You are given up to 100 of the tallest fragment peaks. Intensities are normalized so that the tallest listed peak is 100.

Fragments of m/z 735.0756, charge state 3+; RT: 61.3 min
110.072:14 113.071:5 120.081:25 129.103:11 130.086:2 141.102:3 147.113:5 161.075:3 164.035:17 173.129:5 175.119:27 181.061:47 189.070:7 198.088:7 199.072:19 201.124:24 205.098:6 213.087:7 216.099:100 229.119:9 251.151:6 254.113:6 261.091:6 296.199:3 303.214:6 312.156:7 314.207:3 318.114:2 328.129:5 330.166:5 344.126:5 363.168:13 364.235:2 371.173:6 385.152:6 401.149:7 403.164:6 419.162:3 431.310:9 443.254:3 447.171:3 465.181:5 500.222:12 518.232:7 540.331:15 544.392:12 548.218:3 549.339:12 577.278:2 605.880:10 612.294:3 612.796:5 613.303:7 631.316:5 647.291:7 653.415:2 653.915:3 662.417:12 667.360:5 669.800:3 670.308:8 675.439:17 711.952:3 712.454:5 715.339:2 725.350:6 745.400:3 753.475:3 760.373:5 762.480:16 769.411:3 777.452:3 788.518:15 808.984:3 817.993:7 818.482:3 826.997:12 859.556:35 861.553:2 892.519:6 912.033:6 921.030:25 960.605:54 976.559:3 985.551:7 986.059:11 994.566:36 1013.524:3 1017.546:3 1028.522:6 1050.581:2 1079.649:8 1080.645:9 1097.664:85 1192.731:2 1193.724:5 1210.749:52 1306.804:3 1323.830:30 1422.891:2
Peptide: SQFGMETVILHTALMLKKR
Match confidence: near certain
Modifications: none
Matched intensity: 77%
Cleavages seen: 17 of 18
Precursor neutral mass: 2202.205 Da
Peak labels:
y(1) 175.119
y(2) 303.214
y(3) 431.310
y(4) 544.392
y(5) 675.439
y(6) 788.518
y(7) 859.556
y(8) 960.605
y(9) 1097.664
y(9)++ 549.339
y(10) 1210.749
y(10)++ 605.880
y(11) 1323.830
y(11)++ 662.417
y(12) 1422.891
y(12)++ 711.952
y(13)++ 762.480
y(14)++ 826.997
y(15)++ 892.519
y(16)++ 921.030
y(17)++ 994.566
b(2) 216.099
b(3) 363.168
y(9)-H2O 1079.649
y(9)-NH3 1080.645
y(9)-H2O++ 540.331
y(10)-H2O 1192.731
y(10)-NH3 1193.724
y(11)-NH3 1306.804
y(11)-H2O++ 653.415
y(11)-NH3++ 653.915
y(13)-H2O++ 753.475
y(14)-H2O++ 817.993
y(14)-NH3++ 818.482
y(16)-H2O++ 912.033
y(17)-H2O++ 985.551
y(17)-NH3++ 986.059
b(2)-H2O 198.088
b(2)-NH3 199.072
b(4)-NH3 403.164
b(11)-H2O++ 613.303
internal-GM-CO 161.075
internal-TV-CO 173.129
internal-GM 189.070
internal-TV 201.124
internal-FG 205.098
internal-LH 251.151
internal-ME 261.091
internal-TVI-H2O 296.199
internal-ETV-H2O 312.156
internal-TVI 314.207
internal-GME 318.114
internal-ETV 330.166
internal-ILH 364.235
internal-GMET 419.162
internal-ETVI 443.254
internal-FGME 465.181
immonium H 110.072
immonium F 120.081
y(12)++ iso1 712.454

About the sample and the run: The sample was obtained from Homo sapiens. The peptide ions were fragmented by HCD.